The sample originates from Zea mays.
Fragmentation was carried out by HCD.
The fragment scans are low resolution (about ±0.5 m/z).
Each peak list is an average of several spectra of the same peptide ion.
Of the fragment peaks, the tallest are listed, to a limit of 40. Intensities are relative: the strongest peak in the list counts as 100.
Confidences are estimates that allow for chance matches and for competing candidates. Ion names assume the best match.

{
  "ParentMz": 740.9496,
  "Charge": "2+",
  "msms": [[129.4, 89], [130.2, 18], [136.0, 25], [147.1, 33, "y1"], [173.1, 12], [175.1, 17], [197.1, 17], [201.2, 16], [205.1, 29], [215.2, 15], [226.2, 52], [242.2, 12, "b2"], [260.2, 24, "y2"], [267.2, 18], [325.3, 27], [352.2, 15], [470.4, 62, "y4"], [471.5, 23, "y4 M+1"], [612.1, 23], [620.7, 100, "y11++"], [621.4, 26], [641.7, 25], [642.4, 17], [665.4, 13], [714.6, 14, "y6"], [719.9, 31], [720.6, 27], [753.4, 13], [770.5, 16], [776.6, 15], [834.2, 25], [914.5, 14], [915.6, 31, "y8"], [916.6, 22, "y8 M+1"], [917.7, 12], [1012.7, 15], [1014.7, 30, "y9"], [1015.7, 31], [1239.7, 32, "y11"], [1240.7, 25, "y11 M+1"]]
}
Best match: KLPQVSNMLPLLK [confident]
Modified residues: none
Matched intensity: 38%
Cleavages seen: 7 of 12
Order not shown by the fragments: K1-L2, P3-Q4, S6-N7, M8-L9, P10-L11